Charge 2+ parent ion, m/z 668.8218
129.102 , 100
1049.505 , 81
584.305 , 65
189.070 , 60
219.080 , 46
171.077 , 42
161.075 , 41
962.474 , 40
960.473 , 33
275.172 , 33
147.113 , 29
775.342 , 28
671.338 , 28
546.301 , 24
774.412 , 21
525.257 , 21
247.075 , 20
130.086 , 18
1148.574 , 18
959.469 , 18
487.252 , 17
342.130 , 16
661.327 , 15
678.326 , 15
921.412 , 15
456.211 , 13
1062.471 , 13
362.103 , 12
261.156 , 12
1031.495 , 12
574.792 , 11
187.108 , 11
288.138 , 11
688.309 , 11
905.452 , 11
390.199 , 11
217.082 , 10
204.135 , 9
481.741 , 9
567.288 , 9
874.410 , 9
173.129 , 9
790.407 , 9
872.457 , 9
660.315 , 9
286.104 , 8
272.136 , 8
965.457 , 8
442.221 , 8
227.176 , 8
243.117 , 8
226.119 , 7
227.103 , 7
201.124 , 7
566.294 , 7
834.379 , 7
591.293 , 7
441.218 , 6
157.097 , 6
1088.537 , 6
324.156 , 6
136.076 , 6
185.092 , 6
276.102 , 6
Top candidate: GMVSGMIDRN(deam)GAK - 99%
Modified residues: deamidation on N10
Elemental formula: C53H93N17O19S2
Theoretical neutral mass: 1335.6275 Da
Protein match: Elongation factor G (fusA, Q8R602)
Location: 629-641
Taxon: Fusobacterium nucleatum
Neutral mass: 1335.629 Da
Peak labels: 147.11 [y1], 275.17 [y3], 390.20 [y4], 546.30 [y5], 661.33 [y6], 774.41 [y7], 905.45 [y8], 962.47 [y9], 481.74 [y9++], 1049.51 [y10], 525.26 [y10++], 1148.57 [y11], 574.79 [y11++], 189.07 [b2], 288.14 [b3], 1062.47 [b10], 129.10 [y1-H2O], 130.09 [y1-NH3], 201.12 [y2-NH3], 1031.50 [y10-H2O], 161.08 [a2], 660.32 [parent-NH3++], 187.11 [int(VS)], 272.14 [int(DR)], 276.10 [int(SGM)]

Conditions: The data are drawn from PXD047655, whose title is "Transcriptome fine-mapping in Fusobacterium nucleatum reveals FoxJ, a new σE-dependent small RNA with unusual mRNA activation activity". The sample comes from Fusobacterium nucleatum subsp. nucleatum ATCC 23726. Recorded for this sample: strain: ATCC 23726; material: cells; genome: NZ_CP028109.1. Protease for the digest: trypsin. Fragmentation by HCD; spectra measured on Orbitrap Fusion.